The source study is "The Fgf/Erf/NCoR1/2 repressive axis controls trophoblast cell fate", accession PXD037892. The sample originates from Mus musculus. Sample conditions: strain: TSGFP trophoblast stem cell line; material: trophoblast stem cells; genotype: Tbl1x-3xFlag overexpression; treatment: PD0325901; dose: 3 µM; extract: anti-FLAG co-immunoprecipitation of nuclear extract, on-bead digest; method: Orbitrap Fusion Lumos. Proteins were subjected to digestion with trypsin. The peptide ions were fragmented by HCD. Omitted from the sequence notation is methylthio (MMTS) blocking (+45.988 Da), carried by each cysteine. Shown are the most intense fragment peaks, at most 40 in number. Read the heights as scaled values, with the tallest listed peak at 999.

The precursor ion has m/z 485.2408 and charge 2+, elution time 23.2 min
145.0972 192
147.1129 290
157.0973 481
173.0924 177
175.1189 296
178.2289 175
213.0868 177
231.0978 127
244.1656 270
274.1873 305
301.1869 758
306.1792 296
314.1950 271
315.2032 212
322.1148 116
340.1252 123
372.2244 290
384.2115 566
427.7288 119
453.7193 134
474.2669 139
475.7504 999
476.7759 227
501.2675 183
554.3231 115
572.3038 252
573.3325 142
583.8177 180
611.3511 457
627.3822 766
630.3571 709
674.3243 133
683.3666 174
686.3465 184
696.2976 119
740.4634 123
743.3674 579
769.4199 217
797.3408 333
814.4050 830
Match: DSHGVAQ(+0.98)VR (0.98)
Elemental formula: C39H64N14O15
Calculated mass: 968.4676 Da
Precursor mass error: -0.5 ppm
Bond coverage: 7 of 8
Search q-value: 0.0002
Protein: Small ribosomal subunit protein uS15 (Rps13, P62301)
Taxon: Mus musculus
Neutral mass: 968.467 Da
Order not fixed by the main ion series: A6-Q7
Fragment matches: 630.36 y6, 384.21 y7++, 274.19 y2, 175.12 y1, 573.33 y5, 474.27 y4, 340.13 b3, 427.73 y8++, 696.30 b7, 322.11 b3-H2O